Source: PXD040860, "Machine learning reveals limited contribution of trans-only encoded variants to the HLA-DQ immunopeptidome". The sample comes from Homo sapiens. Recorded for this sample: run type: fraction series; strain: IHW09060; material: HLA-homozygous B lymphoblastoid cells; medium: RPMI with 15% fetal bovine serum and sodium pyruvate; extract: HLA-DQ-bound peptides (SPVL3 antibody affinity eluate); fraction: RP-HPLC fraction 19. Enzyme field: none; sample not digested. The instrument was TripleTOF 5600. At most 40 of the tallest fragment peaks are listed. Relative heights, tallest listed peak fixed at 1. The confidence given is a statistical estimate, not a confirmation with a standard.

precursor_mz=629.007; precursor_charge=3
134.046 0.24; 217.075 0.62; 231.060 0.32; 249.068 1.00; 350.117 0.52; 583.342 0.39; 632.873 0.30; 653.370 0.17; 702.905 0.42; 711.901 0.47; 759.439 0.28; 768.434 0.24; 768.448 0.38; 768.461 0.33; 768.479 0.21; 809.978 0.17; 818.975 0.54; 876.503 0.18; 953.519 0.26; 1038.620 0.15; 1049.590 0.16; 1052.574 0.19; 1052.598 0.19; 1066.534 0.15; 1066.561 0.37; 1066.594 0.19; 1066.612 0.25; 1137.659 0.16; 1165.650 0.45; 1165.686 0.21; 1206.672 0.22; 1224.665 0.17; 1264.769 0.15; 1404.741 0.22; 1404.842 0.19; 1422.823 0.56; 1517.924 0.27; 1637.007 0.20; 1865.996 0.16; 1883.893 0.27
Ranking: {"LPGRENKTAVVVGTITDD": 0.90}
Molecular formula: C80H137N23O29
Backbone bonds with an ion: 7 of 17
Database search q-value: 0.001
Taxon: Homo sapiens
Precursor neutral mass: 1883.999 Da
Fragment assignments: y1 (134.046); y2-H2O (231.060); y2 (249.068); y3 (350.117); b11^2 (583.342); b12^2 (632.873); b14-H2O^2 (702.905); b14^2 (711.901); b15-H2O^2 (759.439); b15^2 (768.448); b16-H2O^2 (809.978); b16^2 (818.975); b17^2 (876.503); a10 (1038.620); b10-NH3 (1049.590); b10 (1066.594); b11 (1165.686); b12 (1264.769); b14-H2O (1404.842); b14 (1422.823); b15-H2O (1517.924)